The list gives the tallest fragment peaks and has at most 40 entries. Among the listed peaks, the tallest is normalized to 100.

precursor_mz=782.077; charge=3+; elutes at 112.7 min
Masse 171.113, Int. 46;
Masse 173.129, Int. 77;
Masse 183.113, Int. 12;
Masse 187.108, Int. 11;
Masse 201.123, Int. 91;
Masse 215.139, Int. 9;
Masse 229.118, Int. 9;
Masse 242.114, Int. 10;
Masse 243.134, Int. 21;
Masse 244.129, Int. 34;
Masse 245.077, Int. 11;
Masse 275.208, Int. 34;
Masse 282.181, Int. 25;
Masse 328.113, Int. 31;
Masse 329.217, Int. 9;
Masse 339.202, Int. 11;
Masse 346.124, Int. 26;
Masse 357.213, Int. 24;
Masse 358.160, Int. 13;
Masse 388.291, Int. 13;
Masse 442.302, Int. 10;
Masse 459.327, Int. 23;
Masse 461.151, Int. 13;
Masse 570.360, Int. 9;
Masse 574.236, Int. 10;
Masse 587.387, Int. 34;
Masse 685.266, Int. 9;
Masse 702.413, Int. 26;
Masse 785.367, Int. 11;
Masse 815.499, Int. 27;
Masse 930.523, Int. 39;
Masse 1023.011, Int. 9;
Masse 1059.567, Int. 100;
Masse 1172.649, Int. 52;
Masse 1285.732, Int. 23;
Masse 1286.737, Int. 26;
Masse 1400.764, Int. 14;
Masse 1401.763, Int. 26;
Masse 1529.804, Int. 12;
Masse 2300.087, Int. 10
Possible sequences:
#1 LSVGLEDTEDLIEDLDQALKK (confidence 0.99)
Modified residues: none; Molecular formula: C101H170N24O39; Intensity explained: 92%; Bond coverage: 15 of 20; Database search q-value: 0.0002; Precursor neutral mass: 2343.209 Da; Residues the ladder does not order: L1-S2, L5-T8
Annotation:
- 1059.567: y9
- 201.123: b2
- 173.129: a2
- 1172.649: y10
- 171.113: internal GL
- 930.523: y8
- 275.208: y2
- 244.129: internal SVG
- 587.387: y5
- 328.113: internal EDT-H2O
- 815.499: y7
- 1286.737: y11 M+1
- 702.413: y6
- 346.124: internal EDT
- 282.181: b3-H2O
- 357.213: b4
- 1285.732: y11
- 459.327: y4
- 243.134: internal LE
- 1400.764: y12
- 358.160: internal LED
- 388.291: y3
- 461.151: internal DTED
- 183.113: b2-H2O
- 1529.804: y13
- 245.077: internal ED
- 187.108: internal SV
- 339.202: b4-H2O
- 442.302: y4-NH3
- 215.139: internal LE-CO
- 329.217: a4
- 229.118: internal DL
- 1023.011: y18++
- 570.360: y5-NH3

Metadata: The digest was prepared with trypsin. Run on Q Exactive.